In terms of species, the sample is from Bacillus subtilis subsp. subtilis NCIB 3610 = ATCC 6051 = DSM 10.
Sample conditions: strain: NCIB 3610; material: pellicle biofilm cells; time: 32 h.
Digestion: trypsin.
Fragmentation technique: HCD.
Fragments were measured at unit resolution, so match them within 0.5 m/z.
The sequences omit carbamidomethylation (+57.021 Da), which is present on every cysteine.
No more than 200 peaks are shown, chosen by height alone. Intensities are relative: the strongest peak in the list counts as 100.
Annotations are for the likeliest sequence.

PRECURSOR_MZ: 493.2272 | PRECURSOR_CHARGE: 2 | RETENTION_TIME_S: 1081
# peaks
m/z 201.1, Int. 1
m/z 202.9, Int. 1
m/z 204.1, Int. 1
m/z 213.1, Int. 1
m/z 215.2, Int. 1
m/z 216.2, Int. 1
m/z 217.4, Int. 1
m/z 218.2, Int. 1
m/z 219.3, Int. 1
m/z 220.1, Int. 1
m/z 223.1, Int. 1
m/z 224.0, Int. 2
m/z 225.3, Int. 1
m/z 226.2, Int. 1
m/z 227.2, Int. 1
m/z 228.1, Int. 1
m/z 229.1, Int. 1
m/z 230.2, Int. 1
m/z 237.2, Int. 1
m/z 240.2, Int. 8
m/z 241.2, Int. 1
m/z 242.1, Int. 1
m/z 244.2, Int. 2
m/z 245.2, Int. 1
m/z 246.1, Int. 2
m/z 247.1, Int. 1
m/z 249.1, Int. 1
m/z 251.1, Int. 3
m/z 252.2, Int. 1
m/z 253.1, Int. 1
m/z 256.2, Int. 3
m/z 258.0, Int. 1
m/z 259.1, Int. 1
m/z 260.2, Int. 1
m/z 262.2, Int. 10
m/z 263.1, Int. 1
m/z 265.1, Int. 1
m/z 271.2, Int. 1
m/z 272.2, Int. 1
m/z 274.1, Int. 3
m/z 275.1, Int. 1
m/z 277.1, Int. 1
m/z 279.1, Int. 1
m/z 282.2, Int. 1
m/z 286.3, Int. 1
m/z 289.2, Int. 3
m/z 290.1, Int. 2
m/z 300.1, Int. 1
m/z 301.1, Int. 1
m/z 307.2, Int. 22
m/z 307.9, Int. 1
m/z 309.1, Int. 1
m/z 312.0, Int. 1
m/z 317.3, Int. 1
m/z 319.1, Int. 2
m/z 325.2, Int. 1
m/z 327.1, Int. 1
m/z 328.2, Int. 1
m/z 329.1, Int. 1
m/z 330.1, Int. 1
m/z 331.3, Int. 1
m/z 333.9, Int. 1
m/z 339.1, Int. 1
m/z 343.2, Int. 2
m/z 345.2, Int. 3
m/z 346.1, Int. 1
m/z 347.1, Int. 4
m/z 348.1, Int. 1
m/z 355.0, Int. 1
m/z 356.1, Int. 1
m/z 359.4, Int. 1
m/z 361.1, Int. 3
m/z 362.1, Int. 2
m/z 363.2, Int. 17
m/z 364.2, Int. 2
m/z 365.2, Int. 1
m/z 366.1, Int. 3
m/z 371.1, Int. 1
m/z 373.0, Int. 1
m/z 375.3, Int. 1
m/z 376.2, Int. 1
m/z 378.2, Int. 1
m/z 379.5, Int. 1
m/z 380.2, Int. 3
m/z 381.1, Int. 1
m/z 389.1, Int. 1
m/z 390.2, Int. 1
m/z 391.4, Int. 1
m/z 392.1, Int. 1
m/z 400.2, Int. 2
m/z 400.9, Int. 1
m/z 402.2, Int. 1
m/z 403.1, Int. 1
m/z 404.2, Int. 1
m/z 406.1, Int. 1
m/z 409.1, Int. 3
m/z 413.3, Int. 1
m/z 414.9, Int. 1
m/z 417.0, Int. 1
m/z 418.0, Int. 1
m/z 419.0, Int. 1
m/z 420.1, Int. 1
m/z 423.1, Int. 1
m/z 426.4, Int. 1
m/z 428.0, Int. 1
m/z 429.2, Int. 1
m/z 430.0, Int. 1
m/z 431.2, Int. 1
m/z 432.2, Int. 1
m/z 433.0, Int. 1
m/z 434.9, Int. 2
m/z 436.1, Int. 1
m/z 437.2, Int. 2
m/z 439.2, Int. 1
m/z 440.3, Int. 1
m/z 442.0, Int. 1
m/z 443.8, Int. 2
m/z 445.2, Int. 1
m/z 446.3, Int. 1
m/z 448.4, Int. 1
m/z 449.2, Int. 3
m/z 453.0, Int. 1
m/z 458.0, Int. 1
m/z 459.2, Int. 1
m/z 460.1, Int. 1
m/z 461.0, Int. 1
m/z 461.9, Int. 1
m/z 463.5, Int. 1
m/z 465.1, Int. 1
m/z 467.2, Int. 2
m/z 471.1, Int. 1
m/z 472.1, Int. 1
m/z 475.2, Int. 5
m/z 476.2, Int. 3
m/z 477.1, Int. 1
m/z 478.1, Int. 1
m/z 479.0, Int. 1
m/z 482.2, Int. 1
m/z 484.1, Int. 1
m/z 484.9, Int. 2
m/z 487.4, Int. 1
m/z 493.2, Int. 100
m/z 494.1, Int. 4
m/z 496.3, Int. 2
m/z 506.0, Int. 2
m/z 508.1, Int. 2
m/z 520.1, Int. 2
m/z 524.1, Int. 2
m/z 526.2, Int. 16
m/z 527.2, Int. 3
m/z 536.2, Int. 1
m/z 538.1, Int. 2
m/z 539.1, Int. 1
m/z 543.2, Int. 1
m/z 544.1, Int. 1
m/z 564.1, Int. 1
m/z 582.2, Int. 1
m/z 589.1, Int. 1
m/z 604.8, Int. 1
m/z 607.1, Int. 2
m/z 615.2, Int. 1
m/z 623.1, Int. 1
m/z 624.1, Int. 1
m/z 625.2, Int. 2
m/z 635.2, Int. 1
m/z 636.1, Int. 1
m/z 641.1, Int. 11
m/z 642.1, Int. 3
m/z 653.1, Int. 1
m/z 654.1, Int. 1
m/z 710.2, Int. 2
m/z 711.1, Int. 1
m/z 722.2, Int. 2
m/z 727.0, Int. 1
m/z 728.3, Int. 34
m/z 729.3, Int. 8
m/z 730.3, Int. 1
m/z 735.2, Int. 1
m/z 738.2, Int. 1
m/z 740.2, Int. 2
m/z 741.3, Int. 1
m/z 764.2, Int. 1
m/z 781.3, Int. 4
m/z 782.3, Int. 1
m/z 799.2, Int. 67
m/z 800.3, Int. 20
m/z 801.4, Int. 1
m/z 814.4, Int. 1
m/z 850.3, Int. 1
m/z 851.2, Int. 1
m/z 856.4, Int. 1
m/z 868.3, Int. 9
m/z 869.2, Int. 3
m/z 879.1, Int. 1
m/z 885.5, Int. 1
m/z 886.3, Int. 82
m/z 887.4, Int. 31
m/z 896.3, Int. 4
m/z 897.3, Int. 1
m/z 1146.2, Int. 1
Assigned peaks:
262.2 → y2
363.2 → y3
526.2 → y4
641.1 → y5
728.3 → y6
799.2 → y7
886.3 → y8
443.8 → y8^2+
508.1 → y4-18
710.2 → y6-18
781.3 → y7-18
868.3 → y8-18
240.2 → b3-18
364.2 → y3 M+1
527.2 → y4 M+1
642.1 → y5 M+1
711.1 → y6-18 M+1
729.3 → y6 M+1
782.3 → y7-18 M+1
800.3 → y7 M+1
887.4 → y8 M+1
Top candidate: VSASDYTDK
Certainty: near certain
Molecular formula: C41H64N10O18
Monoisotopic mass: 984.4400 Da
Error: -0.2 ppm
Explained intensity: 51%
Taxon: Bacillus subtilis
Precursor neutral mass: 984.440 Da
Order taken from the database: D8-K9